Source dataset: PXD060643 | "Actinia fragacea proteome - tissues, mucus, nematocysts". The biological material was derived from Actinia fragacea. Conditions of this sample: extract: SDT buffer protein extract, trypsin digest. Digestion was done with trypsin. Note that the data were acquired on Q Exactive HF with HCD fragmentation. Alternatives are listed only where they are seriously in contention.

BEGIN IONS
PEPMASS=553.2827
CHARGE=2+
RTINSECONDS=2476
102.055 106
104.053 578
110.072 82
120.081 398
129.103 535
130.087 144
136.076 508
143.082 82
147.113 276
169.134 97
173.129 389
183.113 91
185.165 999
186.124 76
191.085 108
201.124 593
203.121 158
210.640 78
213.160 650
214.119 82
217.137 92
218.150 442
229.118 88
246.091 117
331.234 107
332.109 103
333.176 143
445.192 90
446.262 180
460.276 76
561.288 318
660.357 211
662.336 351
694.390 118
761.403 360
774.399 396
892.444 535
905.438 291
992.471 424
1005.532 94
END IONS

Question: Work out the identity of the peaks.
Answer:
147.113: y1
218.150: y2
333.176: y3
446.262: y4
561.288: y5
660.357: y6
774.399: y7
905.438: y8
992.471: y9
201.124: b2
129.103: y1-H2O
130.087: y1-NH3
183.113: b2-H2O
173.129: a2
186.124: internal NV-CO
214.119: internal NV
229.118: internal DL
246.091: internal MN
104.053: imm(M)

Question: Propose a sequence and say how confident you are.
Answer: LSMNVDLDAK
Confidence: 0.99
Next best: none in contention
Probably mixed in: VLMVSDELAK/2 at m/z 552.80, with b2 213.160, y3 331.234, y4 460.276, y6 662.336, y7 761.403, y8 892.444, y9 1005.532